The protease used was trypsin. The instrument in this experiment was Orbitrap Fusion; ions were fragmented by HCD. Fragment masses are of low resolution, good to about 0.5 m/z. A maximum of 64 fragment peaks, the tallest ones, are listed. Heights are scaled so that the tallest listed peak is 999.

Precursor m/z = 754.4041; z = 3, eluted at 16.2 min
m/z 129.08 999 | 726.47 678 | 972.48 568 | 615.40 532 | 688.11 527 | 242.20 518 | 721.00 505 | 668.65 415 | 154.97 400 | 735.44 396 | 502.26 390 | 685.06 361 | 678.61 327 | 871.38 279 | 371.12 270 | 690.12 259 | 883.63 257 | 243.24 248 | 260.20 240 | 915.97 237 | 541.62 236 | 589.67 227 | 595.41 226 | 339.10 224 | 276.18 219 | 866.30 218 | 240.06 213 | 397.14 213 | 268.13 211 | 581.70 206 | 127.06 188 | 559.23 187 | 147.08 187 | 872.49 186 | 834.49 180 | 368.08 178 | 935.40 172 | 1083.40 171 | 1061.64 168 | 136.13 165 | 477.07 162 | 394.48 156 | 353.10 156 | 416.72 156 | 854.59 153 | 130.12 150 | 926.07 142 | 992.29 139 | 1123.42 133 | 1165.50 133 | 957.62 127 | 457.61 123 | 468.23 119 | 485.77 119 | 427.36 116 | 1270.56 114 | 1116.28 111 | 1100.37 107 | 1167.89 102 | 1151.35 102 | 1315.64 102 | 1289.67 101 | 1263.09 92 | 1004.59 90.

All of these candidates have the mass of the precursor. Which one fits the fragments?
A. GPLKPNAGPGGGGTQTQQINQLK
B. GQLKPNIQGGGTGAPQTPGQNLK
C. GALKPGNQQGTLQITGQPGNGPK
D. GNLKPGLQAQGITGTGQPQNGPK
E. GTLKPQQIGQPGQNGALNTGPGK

Option: A; peptide: GPLKPNAGPGGGGTQTQQINQLK.

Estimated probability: 99%
Peaks accounted for: y1-H2O = 129.08, y8 = 972.48, y5 = 615.40, y2-H2O = 242.20, b2 = 154.97, b8 = 735.44, y4 = 502.26, y2 = 260.20, a3 = 240.06, b3 = 268.13, a2 = 127.06, y1 = 147.08, b9^2 = 416.72, y12 = 1315.64, b15 = 1289.67